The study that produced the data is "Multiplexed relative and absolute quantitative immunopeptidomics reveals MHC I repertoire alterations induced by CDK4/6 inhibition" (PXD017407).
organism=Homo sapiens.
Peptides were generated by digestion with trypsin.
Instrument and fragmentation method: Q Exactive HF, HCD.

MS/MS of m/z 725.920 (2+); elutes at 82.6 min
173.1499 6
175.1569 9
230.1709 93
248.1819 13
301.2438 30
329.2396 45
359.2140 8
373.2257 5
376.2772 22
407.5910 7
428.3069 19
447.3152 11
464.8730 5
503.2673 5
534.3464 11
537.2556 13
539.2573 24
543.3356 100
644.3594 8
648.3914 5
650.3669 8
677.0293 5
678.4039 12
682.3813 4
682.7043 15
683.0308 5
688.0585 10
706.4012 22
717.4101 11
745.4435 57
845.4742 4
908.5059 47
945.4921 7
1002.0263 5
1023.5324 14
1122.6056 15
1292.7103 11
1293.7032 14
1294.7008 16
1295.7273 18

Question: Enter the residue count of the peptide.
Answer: Its length is 9 residues.

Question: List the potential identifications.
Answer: [+229.1629]-VVDYPNSAK[+229.1629]
Certainty: firm

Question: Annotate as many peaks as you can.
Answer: tag ion 230.17; a1 301.24; b1 329.24; y5++ 373.23; y1 376.28; b2 428.31; y2 447.32; y7-H2O++ 503.27; y3 534.35; b3 543.34; y4 648.39; a4 678.40; b4 706.40; precursor-NH3++ 717.41; y5 745.44; y6 908.51; y7 1023.53; y8 1122.61

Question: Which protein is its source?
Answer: 18S rRNA (guanine-N(7))-methyltransferase (BUD23, O43709), residues 188 to 196.

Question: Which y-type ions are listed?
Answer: y1, y2, y3, y4, y5, y6, y7 and y8.